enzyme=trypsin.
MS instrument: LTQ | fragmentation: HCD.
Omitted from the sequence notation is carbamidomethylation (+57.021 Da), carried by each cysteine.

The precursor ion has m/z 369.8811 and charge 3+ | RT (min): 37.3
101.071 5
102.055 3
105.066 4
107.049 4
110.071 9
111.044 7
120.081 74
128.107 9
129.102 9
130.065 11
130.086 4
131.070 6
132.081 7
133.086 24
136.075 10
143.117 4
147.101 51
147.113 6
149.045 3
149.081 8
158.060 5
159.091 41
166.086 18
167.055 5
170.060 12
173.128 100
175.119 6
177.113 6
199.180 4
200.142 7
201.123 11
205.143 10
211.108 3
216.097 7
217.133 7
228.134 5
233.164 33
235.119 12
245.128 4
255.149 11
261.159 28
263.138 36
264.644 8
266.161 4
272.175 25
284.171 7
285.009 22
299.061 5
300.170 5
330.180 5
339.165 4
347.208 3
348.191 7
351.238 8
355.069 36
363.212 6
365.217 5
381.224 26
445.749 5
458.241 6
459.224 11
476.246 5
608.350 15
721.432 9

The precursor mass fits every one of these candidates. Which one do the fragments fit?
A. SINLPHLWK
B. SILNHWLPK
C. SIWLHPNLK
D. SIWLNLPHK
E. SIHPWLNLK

Candidate D.

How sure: high, 99%
Labelled peaks: 110.071 is imm(H), 129.102 is y1-H2O, 130.086 is y1-NH3, 147.113 is y1, 159.091 is imm(W), 173.128 is a2, 201.123 is b2, 266.161 is y2-H2O, 284.171 is y2, 363.212 is y3-H2O, 381.224 is y3, 445.749 is y7-NH3^2, 608.350 is y5, 721.432 is y6